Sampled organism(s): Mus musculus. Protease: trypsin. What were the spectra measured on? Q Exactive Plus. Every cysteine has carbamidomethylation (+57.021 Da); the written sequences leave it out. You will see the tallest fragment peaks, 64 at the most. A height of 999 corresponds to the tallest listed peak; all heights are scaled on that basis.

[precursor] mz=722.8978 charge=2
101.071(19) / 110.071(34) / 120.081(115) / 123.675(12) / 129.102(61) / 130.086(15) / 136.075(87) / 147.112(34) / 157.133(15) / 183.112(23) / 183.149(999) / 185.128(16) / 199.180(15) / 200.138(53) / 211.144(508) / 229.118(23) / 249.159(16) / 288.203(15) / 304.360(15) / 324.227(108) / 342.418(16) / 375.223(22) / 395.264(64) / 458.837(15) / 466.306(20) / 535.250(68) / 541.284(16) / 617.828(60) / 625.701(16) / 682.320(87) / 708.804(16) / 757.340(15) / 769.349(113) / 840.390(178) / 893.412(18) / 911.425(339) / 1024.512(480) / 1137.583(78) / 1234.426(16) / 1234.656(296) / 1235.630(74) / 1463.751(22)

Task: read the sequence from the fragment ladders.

With m/z 722.8978 and charge 2+, the precursor has a neutral mass of 1443.781 Da.

y ladder as read from the C-terminus, with water plus a proton (19.018) as the base:
y1 147.112: +128.094 = K
y3 375.223: +228.111 = tentatively D + L/I, or E + V, or M + P, order unknown
y4 535.250: +160.027 = C(+57.02)
y5 682.320: +147.070 = F
y6 769.349: +87.029 = S
y7 840.390: +71.041 = A
y8 911.425: +71.035 = A
y9 1024.512: +113.087 = L/I
y10 1137.583: +113.071 = L/I
y11 1234.656: +97.073 = P
MH+ exceeds the last y ion by 210.13, corresponding to tentatively L/I + P, order unknown

Partial sequence: <210.13>PLLAASFC<228.111>K. L stands for leucine or isoleucine, which have the same mass.

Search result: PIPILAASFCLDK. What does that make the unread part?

210.13 Da is PI, whose residues add up to 210.137.
228.111 Da is LD, whose residues add up to 228.111.
Whole peptide: calculated 1443.780 Da, measured 1443.781.

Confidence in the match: very strong
Labelled peaks: 120.08 F immonium; 129.10 y1-H2O+; 130.09 y1-NH3+; 147.11 y1+; 157.13 internal-LA-CO; 183.15 a2+; 185.13 internal-LA; 211.14 b2+; 229.12 internal-LD; 324.23 internal-IPI; 375.22 y3+; 395.26 internal-PILA; 535.25 y4+; 617.83 y11++; 682.32 y5+; 769.35 y6+; 840.39 y7+; 893.41 y8-H2O+; 911.43 y8+; 1024.51 y9+; 1137.58 y10+; 1234.66 y11+